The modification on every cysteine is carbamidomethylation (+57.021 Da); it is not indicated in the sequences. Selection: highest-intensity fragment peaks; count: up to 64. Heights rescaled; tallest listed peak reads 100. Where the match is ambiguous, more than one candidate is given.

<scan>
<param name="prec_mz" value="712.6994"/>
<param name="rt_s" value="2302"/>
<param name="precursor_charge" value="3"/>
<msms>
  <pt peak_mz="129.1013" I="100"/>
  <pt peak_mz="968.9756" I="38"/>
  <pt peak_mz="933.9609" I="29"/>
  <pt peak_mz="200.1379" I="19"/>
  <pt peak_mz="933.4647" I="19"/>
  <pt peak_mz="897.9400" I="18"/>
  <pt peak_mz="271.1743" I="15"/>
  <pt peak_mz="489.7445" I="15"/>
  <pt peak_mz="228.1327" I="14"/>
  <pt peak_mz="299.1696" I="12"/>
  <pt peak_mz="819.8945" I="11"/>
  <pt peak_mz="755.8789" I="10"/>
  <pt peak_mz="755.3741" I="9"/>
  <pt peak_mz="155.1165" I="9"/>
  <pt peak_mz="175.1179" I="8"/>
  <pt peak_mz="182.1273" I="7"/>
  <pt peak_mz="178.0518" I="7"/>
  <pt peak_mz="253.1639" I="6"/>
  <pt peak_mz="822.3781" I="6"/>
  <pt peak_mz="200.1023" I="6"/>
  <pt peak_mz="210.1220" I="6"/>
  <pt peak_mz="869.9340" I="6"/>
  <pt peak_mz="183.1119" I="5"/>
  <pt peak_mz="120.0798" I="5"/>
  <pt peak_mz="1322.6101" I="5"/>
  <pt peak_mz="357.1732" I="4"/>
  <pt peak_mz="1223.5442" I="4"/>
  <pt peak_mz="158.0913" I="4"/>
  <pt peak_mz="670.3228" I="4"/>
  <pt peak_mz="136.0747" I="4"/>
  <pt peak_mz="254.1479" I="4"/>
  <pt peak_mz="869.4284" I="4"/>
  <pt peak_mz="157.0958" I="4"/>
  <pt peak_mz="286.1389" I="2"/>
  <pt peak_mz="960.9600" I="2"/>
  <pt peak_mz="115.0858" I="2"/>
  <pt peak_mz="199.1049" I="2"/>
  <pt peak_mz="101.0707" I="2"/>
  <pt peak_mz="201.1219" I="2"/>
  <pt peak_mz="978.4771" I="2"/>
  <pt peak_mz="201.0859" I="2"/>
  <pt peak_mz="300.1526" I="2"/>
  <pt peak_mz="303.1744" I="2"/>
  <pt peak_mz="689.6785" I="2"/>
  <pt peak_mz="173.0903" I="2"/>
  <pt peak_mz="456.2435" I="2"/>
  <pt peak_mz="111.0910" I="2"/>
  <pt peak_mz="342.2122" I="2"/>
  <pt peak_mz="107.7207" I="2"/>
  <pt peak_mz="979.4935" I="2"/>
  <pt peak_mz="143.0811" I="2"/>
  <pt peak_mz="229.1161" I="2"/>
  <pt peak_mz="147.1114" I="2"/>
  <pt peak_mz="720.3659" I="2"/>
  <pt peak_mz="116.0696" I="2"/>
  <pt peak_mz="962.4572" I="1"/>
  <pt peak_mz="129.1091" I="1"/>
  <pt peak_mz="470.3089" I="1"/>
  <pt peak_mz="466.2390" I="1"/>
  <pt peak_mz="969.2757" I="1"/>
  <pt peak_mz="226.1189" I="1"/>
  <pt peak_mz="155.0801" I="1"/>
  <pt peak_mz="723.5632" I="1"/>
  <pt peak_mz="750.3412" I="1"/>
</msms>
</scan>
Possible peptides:
1. AKAAGVEAVVFDRGGNQYAGR (firm, 99%)
Precursor error: -5.1 ppm; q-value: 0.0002; Taxon: Streptomyces coelicolor; Precursor neutral mass: 2135.076 Da; Residues whose order the peaks leave open: A1-K2, A8-V9, V10-D12, G14-Q17, A19-G20
Marked peaks: 175.1179 is y1+, 303.1744 is y3+, 466.2390 is y4+, 822.3781 is y8+, 978.4771 is y9+, 489.7445 is y9++, 670.3228 is y12++, 755.3741 is y14++, 819.8945 is y15++, 869.4284 is y16++, 897.9400 is y17++, 933.4647 is y18++, 968.9756 is y19++, 200.1379 is b2+, 271.1743 is b3+, 342.2122 is b4+, 158.0913 is y1-NH3+, 1223.5442 is y11-NH3+, 1322.6101 is y12-NH3+, 182.1273 is b2-H2O+, 183.1119 is b2-NH3+, 253.1639 is b3-H2O+, 254.1479 is b3-NH3+, 115.0858 is AA-CO internal, 129.1013 is GV-CO internal, 143.0811 is AA internal, 157.0958 is GV internal, 173.0903 is EA-CO internal, 200.1023 is AAG internal, 201.0859 is EA internal, 201.1219 is VE-CO internal, 228.1327 is AGV internal, 229.1161 is VE internal, 286.1389 is GVE internal, 299.1696 is AAGV internal, 300.1526 is VEA internal, 357.1732 is AGVE internal, 101.0707 is imm Q, 120.0798 is imm F, 136.0747 is imm Y, 755.8789 is y14++ isotope, 869.9340 is y16++ isotope, 933.9609 is y18++ isotope

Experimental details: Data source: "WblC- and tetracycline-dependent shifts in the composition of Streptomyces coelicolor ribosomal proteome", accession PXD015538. Source organism: Streptomyces coelicolor A3(2). Recorded for this sample: strain: A3(2); material: 70S ribosome fraction; genotype: wild type; treatment: untreated. Proteolysis: trypsin. Fragmentation was carried out by HCD, with Q Exactive as the instrument.